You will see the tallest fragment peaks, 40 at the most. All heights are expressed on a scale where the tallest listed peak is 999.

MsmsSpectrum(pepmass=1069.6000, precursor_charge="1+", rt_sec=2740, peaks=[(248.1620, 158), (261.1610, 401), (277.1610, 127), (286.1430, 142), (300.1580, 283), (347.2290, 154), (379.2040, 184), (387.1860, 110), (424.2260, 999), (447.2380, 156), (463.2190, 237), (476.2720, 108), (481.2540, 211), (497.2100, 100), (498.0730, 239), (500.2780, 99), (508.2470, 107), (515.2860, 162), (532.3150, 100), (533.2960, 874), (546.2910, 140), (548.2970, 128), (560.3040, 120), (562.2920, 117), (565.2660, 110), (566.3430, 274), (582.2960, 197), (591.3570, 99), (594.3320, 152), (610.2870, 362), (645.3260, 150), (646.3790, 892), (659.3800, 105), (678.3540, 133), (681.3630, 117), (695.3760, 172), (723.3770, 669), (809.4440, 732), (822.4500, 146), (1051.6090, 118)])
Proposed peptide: FLYLGEVTK
Reliability: near certain
Other contenders: none
Mods: none
Molecular formula: C52H80N10O14
Calculated mass: 1068.5855 Da
Error: +6.7 ppm
Explained intensity: 69%
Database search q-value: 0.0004
Source protein: Cystic fibrosis transmembrane conductance regulator (CFTR, P13569)
Fragment matches:
424.23	b3
646.38	y6
533.30	y5
809.44	y7
723.38	b6
261.16	b2
300.16	int(LGE)
566.34	a5
463.22	int(YLGE)
695.38	a6
515.29	y5-H2O
248.16	y2
347.23	y3
594.33	b5
822.45	b7
286.14	int(GEV)
277.16	int(LY)
387.19	int(GEVT)
476.27	y4

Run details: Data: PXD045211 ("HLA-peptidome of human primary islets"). The sample was prepared from Homo sapiens. Sample conditions: material: pancreatic islets; clinical group: non-diabetic donor; treatment: none (untreated); extract: HLA class I-bound peptides (W6/32 immunoprecipitation). Proteolytic digestion was not part of the sample preparation. Data were collected on timsTOF SCP.